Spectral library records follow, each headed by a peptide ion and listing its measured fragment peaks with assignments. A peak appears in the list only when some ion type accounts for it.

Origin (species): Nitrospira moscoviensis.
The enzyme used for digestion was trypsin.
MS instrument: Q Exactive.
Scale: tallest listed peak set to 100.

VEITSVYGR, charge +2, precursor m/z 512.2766
72.0812 99 imm(V)
74.0605 5 imm(T)
84.0446 26 imm(E-H2O)
86.0966 78 imm(L/I)
102.0549 21 imm(E)
112.0866 4 imm(R-NH3)
136.0750 14 imm(Y)
158.0919 6 y1-NH3
175.1181 21 y1
187.1433 8 int IT-CO
189.0863 3 int TS
197.1277 7 int IT-H2O
201.1224 87 a2
215.1137 4 y2-NH3
215.1384 17 int IT
221.0916 3 int YG
229.1170 100 b2
232.1383 7 y2
243.1318 4 int EI
270.1437 4 int TSV-H2O
288.1536 4 int TSV
342.2017 3 b3
378.1752 13 y3-NH3
395.2010 19 y3
494.2692 12 y4
581.3016 40 y5
682.3483 66 y6
777.4172 3 y7-H2O
795.4320 56 y7
906.4568 4 y8-H2O
924.4708 11 y8
Confidence: confident, 99%

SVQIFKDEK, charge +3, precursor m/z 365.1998
84.0446 13 imm(E-H2O)
84.0810 37 imm(K-NH3)
86.0966 36 imm(L/I)
101.0710 11 imm(Q)
101.1073 2 imm(K)
102.0550 3 imm(E)
120.0805 26 imm(F)
129.1018 53 y1-H2O
130.0858 14 y1-NH3
147.1121 17 y1
159.1121 100 a2
187.1067 10 b2
228.1335 4 int VQ
244.1284 2 int KD
258.1437 22 y2-H2O
276.1548 11 y2
333.6746 3 y5^2+
391.1814 13 y3
445.2397 7 y7-H2O^2+
445.7353 9 y7-NH3^2+
519.2717 6 y4
648.3333 2 y5-H2O
666.3420 10 y5
779.4168 3 y6
Confidence: confident, 99%